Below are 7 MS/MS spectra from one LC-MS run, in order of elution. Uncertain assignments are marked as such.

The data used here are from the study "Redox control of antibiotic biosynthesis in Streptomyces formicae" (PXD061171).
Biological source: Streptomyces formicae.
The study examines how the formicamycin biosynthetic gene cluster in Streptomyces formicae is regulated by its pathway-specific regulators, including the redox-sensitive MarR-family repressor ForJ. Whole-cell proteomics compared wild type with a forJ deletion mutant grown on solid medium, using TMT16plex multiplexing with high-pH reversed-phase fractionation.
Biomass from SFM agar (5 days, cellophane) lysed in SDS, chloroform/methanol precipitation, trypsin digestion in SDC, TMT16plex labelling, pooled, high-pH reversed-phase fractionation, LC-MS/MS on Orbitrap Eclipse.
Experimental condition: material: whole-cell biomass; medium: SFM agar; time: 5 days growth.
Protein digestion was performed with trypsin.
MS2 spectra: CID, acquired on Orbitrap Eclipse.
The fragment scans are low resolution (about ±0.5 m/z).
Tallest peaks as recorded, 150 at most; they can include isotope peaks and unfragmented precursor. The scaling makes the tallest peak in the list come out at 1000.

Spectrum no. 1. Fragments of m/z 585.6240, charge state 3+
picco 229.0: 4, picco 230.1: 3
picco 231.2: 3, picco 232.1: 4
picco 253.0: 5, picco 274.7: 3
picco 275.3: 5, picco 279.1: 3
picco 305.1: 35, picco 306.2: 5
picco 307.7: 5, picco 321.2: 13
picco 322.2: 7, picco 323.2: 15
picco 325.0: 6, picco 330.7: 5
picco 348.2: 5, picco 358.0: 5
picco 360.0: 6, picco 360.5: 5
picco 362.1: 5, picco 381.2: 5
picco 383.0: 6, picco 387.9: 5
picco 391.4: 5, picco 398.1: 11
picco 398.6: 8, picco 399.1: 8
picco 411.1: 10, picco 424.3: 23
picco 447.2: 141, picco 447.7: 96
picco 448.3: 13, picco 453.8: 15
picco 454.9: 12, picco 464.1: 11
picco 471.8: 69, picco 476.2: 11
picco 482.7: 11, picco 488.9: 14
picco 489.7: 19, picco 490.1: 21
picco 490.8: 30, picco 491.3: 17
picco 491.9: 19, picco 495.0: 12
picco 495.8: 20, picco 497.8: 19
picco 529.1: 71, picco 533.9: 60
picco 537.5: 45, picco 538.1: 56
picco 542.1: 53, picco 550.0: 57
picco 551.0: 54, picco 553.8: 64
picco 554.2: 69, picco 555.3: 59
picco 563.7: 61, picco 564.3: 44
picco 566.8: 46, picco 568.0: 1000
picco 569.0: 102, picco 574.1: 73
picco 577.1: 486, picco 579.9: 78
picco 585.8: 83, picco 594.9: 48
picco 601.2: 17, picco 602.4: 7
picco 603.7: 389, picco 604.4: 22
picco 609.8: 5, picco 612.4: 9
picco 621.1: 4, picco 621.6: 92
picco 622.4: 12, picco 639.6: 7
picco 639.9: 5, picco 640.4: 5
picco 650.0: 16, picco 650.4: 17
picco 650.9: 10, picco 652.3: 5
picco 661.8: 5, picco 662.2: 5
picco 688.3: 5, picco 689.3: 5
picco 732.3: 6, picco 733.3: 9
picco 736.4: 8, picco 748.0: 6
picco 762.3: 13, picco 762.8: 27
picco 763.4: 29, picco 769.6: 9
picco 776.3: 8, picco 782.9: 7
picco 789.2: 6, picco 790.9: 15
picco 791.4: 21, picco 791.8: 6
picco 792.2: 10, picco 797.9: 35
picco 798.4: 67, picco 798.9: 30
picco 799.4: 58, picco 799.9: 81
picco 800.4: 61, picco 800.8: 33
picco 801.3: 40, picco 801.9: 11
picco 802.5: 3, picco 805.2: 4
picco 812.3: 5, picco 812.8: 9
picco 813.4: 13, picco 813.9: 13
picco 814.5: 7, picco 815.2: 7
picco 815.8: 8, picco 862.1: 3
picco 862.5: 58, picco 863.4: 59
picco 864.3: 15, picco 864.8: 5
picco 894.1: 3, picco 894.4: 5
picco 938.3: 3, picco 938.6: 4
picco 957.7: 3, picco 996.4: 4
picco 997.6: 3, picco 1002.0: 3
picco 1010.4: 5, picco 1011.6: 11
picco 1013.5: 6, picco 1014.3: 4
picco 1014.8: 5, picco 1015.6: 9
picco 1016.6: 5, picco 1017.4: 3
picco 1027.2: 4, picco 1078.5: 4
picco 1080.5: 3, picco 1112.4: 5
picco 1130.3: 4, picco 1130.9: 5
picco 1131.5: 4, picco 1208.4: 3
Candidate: (tmtpro)-SRETDSSSSGPQGR (high)
Mods: a TMTpro tag on the N-terminus
Precursor error: -0.8 ppm
Share of listed intensity explained: 7%
What each peak is: 447.2 b5 2+, 490.8 b6 2+, 604.4 y12 2+, 621.6 b9 2+, 862.5 y9

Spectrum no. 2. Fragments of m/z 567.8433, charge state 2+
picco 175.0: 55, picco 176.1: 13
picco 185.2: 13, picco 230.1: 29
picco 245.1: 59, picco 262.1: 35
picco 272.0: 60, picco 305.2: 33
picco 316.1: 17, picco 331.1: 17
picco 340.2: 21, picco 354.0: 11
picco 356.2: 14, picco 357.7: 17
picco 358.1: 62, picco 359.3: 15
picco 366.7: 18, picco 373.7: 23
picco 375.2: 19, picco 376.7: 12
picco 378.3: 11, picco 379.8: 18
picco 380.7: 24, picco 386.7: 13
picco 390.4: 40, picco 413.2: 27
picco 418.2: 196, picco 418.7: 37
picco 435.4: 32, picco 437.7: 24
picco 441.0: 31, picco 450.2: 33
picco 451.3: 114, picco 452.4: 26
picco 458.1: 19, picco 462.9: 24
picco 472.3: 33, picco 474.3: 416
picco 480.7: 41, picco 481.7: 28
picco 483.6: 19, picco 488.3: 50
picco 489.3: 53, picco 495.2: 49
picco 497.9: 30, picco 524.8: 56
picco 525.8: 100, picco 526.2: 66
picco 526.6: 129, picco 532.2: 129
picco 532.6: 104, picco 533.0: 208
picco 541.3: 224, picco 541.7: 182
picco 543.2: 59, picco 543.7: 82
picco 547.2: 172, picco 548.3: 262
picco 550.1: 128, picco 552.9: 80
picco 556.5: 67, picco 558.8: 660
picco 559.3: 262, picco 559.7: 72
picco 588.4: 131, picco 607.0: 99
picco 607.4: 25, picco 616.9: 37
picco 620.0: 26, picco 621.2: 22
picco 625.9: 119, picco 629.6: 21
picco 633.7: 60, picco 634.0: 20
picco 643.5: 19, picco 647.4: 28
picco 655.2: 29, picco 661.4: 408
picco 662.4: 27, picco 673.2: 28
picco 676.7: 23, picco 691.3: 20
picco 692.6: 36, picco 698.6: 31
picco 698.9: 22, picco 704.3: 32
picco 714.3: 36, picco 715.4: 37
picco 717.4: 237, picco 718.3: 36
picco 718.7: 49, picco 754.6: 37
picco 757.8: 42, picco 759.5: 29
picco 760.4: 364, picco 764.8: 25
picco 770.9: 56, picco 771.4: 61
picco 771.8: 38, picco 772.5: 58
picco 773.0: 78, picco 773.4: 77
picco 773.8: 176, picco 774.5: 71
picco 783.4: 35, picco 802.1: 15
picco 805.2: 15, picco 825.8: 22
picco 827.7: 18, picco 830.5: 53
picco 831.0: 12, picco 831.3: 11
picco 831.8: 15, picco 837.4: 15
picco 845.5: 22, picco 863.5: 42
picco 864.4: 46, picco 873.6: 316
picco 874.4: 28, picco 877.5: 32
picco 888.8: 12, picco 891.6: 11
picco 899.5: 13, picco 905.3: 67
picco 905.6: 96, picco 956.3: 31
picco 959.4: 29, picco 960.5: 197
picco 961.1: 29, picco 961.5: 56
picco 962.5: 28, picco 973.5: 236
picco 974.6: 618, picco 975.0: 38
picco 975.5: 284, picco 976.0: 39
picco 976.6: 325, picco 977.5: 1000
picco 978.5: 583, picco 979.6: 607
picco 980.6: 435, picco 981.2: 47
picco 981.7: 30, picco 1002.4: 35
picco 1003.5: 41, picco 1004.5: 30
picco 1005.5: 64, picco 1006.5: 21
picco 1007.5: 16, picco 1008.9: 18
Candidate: (tmtpro)-INEVLSR (moderate)
What each peak is: 175.0 y1, 245.1 y2-NH3, 262.1 y2, 418.2 b1, 474.3 y4, 532.2 b2, 558.8 parent-H2O 2+, 661.4 b3, 662.4 b3 isotope, 717.4 y6, 718.3 y6 isotope, 760.4 b4, 873.6 b5, 874.4 b5 isotope, 960.5 b6

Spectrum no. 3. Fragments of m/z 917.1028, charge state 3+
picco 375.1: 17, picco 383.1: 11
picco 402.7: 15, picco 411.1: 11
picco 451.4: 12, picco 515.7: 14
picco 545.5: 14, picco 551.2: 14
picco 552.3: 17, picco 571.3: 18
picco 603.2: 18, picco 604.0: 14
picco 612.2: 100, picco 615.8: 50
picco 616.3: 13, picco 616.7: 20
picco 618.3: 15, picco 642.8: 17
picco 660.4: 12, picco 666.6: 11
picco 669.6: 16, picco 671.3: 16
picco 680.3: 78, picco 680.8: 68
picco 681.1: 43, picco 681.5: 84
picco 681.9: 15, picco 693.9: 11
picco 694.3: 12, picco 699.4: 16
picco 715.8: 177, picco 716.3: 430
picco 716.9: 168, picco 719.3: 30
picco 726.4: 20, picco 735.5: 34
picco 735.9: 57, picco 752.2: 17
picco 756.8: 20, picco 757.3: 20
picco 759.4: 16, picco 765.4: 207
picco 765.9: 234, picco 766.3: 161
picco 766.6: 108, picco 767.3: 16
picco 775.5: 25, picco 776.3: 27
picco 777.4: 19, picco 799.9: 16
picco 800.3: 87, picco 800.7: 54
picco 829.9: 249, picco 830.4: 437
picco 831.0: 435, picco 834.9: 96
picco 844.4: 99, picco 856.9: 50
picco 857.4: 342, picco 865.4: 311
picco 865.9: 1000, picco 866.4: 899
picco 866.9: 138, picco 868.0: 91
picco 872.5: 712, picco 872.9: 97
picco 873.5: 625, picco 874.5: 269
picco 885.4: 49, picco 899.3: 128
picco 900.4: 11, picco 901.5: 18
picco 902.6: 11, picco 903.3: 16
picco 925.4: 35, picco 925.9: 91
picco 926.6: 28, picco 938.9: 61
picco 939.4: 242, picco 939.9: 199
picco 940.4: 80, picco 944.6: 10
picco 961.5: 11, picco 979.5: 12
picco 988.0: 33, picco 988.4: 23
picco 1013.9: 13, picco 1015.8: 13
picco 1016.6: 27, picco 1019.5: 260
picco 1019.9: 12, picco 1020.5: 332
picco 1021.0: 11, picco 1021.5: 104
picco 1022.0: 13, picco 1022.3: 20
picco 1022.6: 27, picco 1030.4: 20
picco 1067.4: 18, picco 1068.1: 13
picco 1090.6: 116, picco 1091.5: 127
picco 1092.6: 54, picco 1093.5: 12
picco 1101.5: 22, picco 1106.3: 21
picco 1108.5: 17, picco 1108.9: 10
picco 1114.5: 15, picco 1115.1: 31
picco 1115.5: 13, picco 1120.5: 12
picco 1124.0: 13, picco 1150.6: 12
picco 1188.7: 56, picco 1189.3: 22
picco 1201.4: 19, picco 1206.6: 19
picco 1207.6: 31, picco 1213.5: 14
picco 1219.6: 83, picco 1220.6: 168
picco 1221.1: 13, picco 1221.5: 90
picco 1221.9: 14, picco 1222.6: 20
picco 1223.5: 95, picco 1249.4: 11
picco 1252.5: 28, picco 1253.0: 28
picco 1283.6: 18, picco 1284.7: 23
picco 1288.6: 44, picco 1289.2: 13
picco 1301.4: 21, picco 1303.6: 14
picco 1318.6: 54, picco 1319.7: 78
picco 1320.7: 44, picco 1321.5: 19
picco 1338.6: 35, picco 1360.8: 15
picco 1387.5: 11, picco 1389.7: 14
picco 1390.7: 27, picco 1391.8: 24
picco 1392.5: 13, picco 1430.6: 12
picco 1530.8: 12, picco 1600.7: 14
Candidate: unknown

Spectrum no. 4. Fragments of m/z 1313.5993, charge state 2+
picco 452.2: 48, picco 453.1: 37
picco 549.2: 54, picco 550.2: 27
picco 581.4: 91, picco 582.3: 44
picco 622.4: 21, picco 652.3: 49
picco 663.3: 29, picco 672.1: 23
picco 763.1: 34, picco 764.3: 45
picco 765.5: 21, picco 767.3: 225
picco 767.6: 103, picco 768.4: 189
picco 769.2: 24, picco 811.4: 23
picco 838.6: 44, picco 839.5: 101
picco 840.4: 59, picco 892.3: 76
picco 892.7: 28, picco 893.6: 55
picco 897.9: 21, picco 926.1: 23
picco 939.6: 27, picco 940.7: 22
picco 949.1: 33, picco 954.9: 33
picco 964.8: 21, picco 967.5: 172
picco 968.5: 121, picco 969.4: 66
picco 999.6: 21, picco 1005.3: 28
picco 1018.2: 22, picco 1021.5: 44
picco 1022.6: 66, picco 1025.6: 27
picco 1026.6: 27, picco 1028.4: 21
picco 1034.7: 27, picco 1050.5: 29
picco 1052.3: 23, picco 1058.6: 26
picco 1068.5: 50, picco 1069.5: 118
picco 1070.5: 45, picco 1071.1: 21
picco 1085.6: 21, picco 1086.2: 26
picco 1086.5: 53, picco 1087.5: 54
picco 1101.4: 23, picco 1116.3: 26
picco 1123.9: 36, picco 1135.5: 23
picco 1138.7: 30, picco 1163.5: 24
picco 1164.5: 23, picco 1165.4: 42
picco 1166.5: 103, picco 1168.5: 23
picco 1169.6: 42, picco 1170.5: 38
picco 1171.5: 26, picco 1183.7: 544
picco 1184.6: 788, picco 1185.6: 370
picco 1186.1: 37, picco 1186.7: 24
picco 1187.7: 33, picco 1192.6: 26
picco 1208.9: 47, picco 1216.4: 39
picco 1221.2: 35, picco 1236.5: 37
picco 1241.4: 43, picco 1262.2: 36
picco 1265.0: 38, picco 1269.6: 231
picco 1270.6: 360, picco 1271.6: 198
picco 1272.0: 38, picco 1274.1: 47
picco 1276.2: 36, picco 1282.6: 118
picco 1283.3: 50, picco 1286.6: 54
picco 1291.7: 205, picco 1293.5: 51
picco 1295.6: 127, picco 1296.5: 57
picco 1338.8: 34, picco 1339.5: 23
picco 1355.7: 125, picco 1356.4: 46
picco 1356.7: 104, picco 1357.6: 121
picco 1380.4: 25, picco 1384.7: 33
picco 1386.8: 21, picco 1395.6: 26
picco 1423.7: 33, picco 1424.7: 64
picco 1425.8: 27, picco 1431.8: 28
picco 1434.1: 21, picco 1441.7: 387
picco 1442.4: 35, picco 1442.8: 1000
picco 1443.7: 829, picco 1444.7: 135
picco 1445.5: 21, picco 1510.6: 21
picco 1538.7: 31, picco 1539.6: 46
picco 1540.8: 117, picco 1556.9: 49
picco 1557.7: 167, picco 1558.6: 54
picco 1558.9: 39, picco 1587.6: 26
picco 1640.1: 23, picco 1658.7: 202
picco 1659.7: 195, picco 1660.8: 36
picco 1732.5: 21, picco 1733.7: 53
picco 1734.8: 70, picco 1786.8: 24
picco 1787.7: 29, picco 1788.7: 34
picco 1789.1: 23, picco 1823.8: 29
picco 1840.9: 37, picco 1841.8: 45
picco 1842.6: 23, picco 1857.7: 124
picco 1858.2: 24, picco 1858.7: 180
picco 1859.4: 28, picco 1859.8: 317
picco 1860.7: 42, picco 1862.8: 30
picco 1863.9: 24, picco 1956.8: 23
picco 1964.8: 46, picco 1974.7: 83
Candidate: not identified

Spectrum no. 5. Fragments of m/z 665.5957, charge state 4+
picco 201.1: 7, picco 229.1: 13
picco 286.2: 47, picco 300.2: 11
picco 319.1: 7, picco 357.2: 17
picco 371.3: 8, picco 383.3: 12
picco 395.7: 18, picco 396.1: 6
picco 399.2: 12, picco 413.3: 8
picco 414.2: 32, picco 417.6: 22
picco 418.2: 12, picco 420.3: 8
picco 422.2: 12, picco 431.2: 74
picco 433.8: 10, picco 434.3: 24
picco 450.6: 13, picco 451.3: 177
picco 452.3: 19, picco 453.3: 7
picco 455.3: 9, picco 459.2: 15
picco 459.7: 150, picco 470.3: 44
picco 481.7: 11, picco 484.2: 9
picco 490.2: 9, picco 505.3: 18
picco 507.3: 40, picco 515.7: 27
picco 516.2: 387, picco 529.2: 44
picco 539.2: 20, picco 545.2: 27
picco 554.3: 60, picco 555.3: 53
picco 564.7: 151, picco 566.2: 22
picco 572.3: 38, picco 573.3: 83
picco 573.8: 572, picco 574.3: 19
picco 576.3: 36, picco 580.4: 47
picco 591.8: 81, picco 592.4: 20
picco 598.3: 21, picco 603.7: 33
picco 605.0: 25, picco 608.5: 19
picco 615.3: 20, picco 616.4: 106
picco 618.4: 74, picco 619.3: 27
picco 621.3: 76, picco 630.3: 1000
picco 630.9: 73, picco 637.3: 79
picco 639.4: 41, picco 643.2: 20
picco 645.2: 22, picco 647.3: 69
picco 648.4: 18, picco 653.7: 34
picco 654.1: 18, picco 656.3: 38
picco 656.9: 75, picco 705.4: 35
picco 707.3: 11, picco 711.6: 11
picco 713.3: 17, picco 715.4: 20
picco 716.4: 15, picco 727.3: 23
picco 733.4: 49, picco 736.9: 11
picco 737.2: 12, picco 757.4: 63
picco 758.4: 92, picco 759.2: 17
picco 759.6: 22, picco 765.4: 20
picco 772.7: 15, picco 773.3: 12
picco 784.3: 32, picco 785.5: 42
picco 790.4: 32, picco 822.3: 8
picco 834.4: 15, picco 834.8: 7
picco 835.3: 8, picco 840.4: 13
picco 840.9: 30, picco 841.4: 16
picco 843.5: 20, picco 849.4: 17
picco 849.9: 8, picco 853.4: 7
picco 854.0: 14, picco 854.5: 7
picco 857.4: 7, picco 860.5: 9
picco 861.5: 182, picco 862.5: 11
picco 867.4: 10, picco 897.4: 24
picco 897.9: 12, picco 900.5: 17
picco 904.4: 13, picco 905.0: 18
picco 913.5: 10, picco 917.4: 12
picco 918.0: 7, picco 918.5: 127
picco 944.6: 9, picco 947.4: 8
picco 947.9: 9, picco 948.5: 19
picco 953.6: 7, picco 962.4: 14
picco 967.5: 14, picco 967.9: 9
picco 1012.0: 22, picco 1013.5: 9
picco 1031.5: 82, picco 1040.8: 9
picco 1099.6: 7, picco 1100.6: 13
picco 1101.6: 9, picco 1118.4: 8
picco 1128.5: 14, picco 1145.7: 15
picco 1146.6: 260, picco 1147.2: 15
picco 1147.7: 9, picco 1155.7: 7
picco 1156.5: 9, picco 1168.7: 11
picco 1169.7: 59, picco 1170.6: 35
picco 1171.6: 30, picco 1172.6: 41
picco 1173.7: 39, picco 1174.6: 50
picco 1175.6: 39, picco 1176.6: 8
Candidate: no peptide assigned

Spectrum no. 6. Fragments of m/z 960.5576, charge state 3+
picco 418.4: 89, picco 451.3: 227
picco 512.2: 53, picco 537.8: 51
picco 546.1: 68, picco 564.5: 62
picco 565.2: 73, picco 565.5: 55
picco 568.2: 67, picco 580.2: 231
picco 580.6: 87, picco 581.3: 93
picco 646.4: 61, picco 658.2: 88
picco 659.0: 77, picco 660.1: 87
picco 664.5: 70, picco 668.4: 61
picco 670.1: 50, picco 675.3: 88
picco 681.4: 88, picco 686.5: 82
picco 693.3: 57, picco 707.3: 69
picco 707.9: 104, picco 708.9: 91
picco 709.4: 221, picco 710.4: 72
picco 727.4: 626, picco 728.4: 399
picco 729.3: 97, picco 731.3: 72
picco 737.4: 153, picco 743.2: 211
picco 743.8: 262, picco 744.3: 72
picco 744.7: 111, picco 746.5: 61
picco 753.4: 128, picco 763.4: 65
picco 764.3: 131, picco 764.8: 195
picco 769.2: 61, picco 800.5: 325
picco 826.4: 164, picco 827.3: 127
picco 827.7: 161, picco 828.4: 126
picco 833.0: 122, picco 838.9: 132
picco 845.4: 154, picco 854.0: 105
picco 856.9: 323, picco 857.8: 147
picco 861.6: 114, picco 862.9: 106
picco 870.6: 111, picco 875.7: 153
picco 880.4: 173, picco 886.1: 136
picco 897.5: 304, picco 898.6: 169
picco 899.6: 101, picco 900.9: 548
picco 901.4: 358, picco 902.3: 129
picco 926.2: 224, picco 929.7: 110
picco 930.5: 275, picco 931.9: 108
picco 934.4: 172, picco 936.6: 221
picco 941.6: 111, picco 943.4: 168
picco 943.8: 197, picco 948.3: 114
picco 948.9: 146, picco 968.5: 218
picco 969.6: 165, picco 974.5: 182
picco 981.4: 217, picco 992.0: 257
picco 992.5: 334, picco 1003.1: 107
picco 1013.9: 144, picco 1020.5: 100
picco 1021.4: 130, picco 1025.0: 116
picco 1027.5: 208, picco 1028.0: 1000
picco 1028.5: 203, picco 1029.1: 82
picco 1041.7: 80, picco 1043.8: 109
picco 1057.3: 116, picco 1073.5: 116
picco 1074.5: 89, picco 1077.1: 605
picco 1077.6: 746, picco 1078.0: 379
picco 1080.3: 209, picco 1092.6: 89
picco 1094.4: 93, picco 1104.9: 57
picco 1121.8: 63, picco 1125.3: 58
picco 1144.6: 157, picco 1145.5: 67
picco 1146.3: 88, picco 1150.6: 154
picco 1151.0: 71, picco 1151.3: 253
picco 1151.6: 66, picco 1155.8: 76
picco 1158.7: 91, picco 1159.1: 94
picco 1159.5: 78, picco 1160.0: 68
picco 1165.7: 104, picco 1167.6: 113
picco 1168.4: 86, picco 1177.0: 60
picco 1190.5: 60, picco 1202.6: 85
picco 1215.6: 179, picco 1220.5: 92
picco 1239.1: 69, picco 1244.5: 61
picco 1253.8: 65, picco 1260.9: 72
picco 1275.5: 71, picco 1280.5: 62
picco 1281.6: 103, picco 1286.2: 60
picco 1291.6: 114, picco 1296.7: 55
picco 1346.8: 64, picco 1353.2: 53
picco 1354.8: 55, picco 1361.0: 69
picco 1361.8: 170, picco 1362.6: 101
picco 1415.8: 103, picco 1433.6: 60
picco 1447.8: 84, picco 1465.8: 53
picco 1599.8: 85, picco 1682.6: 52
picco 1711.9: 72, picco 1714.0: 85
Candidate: no confident match

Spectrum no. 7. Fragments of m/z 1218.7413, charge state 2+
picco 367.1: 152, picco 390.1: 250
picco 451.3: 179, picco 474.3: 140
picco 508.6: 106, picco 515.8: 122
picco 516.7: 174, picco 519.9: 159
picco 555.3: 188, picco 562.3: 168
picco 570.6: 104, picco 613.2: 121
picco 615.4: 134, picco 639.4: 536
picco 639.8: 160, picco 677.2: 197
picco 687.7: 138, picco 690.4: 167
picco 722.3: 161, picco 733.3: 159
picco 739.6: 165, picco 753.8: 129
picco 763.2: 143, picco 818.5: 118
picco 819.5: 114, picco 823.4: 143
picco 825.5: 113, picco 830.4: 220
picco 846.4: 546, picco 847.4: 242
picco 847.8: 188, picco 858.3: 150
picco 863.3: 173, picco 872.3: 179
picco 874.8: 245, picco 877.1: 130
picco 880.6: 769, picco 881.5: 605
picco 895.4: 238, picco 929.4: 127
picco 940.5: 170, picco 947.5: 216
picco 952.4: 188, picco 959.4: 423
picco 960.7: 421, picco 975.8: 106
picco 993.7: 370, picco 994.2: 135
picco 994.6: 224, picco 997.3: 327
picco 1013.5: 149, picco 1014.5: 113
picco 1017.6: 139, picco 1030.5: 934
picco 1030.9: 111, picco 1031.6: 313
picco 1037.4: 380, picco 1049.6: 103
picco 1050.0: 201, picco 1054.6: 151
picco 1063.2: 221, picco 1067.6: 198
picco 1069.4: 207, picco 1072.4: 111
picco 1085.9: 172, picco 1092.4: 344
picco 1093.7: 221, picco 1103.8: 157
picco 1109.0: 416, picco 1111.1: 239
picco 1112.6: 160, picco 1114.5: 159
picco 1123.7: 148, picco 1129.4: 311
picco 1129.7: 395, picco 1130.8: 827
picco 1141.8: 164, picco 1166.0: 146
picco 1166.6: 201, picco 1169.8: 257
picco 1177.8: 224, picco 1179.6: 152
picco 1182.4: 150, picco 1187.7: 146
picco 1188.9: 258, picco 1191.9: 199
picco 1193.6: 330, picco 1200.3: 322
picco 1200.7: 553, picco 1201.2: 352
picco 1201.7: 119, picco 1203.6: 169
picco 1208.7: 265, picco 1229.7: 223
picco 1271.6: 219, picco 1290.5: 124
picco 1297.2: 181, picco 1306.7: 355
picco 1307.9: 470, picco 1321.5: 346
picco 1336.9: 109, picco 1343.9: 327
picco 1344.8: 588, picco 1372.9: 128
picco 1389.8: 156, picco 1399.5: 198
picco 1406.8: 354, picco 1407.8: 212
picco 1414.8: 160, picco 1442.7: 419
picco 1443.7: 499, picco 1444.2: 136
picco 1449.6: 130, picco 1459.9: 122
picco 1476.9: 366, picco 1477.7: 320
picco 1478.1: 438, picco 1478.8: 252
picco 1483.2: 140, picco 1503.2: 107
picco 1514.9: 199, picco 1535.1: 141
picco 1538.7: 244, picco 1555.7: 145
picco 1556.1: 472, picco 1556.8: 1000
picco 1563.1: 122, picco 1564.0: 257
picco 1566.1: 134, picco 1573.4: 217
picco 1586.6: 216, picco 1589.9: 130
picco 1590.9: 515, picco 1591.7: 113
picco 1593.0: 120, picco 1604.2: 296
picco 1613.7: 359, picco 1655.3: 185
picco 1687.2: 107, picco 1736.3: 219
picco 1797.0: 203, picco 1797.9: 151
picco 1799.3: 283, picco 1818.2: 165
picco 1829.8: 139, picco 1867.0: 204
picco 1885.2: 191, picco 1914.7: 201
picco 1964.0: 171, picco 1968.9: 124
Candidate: no confident match